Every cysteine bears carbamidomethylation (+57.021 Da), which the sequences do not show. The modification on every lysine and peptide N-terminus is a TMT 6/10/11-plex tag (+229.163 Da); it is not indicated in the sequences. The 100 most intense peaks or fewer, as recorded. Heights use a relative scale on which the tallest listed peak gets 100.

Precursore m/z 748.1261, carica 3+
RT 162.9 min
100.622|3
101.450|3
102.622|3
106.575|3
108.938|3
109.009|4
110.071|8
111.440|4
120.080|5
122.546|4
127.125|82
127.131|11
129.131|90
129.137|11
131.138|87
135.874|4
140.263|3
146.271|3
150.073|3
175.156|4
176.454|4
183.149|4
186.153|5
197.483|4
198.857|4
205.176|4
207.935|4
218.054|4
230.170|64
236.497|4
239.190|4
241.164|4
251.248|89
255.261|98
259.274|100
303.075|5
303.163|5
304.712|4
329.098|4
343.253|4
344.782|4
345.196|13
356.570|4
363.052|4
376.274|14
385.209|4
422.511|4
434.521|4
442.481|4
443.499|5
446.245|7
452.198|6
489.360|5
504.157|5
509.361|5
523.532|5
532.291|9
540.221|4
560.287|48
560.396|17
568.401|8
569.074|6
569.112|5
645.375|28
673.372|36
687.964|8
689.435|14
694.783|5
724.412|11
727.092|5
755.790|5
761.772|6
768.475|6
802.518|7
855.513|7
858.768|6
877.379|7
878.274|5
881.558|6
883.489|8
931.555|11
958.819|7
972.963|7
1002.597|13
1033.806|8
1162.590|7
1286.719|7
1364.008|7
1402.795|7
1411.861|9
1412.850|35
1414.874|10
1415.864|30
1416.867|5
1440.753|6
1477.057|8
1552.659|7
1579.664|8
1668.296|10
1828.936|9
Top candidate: DTNIPLKAEIEALK (99%)
Theoretical neutral mass: 2241.3553 Da
Mass error: +0.5 ppm
Cleavages seen: 12 of 13
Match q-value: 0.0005
Taxon: Mytilus galloprovincialis
Neutral mass: 2241.356 Da
Order not shown by the fragments: P5-L6
Interpreted peaks: 376.274: y1; 489.360: y2; 560.396: y3; 689.435: y4; 802.518: y5; 931.555: y6; 1002.597: y7; 345.196: b1; 446.245: b2; 560.287: b3; 673.372: b4; 883.489: b6; 768.475: b10-H2O^2; 532.291: a3; 645.375: a4; 855.513: a6; 230.170: tag ion; 127.125: tag reporter; 127.131: tag reporter; 129.131: tag reporter; 129.137: tag reporter; 131.138: tag reporter

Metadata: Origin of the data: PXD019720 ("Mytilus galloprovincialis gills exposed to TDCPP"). Species of origin: Mytilus galloprovincialis. Digested with trypsin. What were the spectra measured on? LTQ Orbitrap Elite.